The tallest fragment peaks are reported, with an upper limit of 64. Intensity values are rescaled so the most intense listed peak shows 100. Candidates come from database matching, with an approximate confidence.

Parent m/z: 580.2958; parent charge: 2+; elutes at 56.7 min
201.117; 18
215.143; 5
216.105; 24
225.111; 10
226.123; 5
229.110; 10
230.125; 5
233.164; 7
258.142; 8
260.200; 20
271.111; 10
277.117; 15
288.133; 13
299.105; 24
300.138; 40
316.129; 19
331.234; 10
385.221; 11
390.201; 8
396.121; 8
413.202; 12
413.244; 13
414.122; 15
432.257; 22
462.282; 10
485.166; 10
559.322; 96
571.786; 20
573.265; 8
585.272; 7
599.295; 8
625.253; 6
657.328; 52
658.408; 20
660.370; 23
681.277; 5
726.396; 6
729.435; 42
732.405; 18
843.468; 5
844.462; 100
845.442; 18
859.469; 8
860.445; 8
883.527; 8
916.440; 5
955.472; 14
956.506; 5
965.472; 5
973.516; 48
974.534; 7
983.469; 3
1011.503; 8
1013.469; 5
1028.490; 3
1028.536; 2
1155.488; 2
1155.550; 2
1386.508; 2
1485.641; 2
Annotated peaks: 260.200 y2, 331.234 y3, 462.282 y4, 559.322 y5, 658.408 y6, 729.435 y7, 844.462 y8, 973.516 y9, 316.129 b2, 1013.469 b9, 288.133 a2, 571.786 precursor-NH3(2+), 300.138 PMA internal
Possible peptides:
1. WEDAVPMALK	confident
Molecular formula: C53H82N12O15S; Calculated mass: 1158.5743 Da; Precursor mass error: +2.3 ppm; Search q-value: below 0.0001; Order not fixed by the main ion series: none

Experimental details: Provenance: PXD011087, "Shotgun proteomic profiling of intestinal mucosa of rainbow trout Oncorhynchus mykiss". The sample is from Oncorhynchus mykiss. Experimental condition: material: posterior intestinal mucosa; treatment: Yersinia ruckeri biotype 2 (A7959-11) bath exposure; time: 3 days post exposure; extract: FASP tryptic digest. Peptides were produced with trypsin as the protease. The instrument in this experiment was TripleTOF 5600.